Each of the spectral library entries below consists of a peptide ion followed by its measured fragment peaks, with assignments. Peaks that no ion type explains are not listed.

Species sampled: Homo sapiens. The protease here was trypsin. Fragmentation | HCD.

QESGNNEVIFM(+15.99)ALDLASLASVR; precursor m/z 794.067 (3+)
  120.081; 32 = immonium F
  175.120; 16 = y1
  219.081; 8 = int M(+15.99)A
  258.109; 6 = b2
  274.189; 8 = y2
  295.112; 25 = int FM(+15.99)
  300.156; 8 = int ALD
  361.220; 33 = y3
  366.150; 17 = int FM(+15.99)A
  408.198; 9 = int IFM(+15.99)
  432.258; 40 = y4
  447.193; 13 = int M(+15.99)ALD
  479.234; 8 = int IFM(+15.99)A
  545.343; 26 = y5
  632.375; 79 = y6
  703.413; 86 = y7
  741.280; 6 = b7-18
  742.266; 22 = b7-17
  759.296; 18 = b7
  816.498; 45 = y8
  840.351; 15 = b8-18
  841.337; 27 = b8-17
  858.361; 36 = b8
  931.524; 100 = y9
  953.439; 17 = b9-18
  954.423; 28 = b9-17
  971.445; 38 = b9
  1044.608; 37 = y10
  1100.500; 6 = b10-18
  1101.495; 8 = b10-17
  1115.647; 35 = y11
  1118.511; 12 = b10
  1198.687; 8 = y12-64
  1262.674; 11 = y12
  1345.744; 7 = y13-64
  1409.738; 8 = y13
Conf.: very strong, 99%

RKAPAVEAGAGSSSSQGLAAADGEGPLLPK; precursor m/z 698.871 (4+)
  129.103; 18 = y1-18
  130.087; 7 = y1-17
  143.082; 7 = int AA
  147.113; 16 = y1
  155.082; 7 = int GP
  169.097; 6 = int AP
  183.149; 9 = int PL-28
  187.072; 8 = int AD
  211.144; 6 = int PL
  226.155; 15 = y2-18
  244.166; 100 = y2
  268.165; 10 = int PAV
  312.204; 5 = b6^2+
  356.240; 6 = b3
  357.250; 15 = y3
  376.726; 7 = b7^2+
  412.244; 10 = b8^2+
  440.754; 8 = b9^2+
  476.273; 15 = b10^2+
  504.784; 6 = b11^2+
  514.595; 20 = b17^3+
  539.300; 7 = b12-18^2+
  548.301; 7 = b12^2+
  567.391; 11 = y5
  582.811; 10 = b13-18^2+
  591.817; 5 = b13^2+
  592.314; 6 = b13^2+ isotope
  623.400; 10 = b6
  624.408; 32 = y6
  626.329; 11 = b14-18^2+
  635.332; 8 = b14^2+
  669.844; 7 = b15-18^2+
  733.870; 5 = b16-18^2+
  742.874; 9 = b16^2+
  752.447; 12 = b7
  762.381; 10 = b17-18^2+
  762.881; 13 = b17-17^2+
  771.387; 71 = b17^2+
  810.474; 28 = y8
  819.421; 6 = b18-17^2+
  823.479; 9 = b8
  827.928; 21 = b18^2+
  863.449; 21 = b19^2+
  898.968; 14 = b20^2+
  925.499; 37 = y9
  934.484; 6 = b21^2+
  951.540; 6 = b10
  991.999; 11 = b22^2+
  996.537; 30 = y10
  1021.010; 6 = y23^2+
  1067.573; 26 = y11
  1104.537; 7 = b25-18^2+
  1113.542; 23 = b25^2+
  1114.043; 35 = b25^2+ isotope
  1138.612; 19 = y12
Conf.: very strong, 99%